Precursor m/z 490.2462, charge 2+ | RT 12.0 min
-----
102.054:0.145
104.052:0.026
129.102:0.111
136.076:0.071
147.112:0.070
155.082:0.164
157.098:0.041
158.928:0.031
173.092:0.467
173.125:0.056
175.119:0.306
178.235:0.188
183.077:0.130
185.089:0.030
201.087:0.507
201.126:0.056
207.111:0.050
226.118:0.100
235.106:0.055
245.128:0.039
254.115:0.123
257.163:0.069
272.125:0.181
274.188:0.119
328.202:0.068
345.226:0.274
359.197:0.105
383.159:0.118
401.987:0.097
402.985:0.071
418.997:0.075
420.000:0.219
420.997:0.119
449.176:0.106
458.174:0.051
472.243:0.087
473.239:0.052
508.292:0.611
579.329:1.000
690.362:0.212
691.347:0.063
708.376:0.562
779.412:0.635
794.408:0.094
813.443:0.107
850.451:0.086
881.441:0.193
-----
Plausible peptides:
- EAAEAYAVR, 0.99
Elemental formula: C42H66N12O15; Calculated mass: 978.4771 Da; Source protein: Uncharacterized protein (I4F81_005795, A0ACC3BYY1)
Fragment assignments: a1 (102.054), imm(Y) (136.076), a2 (173.092), y1 (175.119), b2-H2O (183.077), b2 (201.087), b3-H2O (254.115), y2-NH3 (257.163), b3 (272.125), y2 (274.188), y3-NH3 (328.202), y3 (345.226), b4-H2O (383.159), y4 (508.292), y5 (579.329), y6-H2O (690.362), y6-NH3 (691.347), y6 (708.376), y7 (779.412), y8 (850.451)

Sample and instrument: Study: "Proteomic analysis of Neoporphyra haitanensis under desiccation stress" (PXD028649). Species: Pyropia haitanensis. The study asks how the intertidal red alga Neoporphyra haitanensis responds at the protein level to desiccation and rehydration cycling. Thalli were air-dried to set relative water contents and then rehydrated. These runs compare fully hydrated thalli with thalli dried to 5% relative water content, using label-free proteomics. Recorded for this sample: material: thalli; treatment: desiccation to 5% relative water content. For digestion, trypsin was used. Fragment spectra were generated by HCD and measured on Orbitrap Fusion Lumos.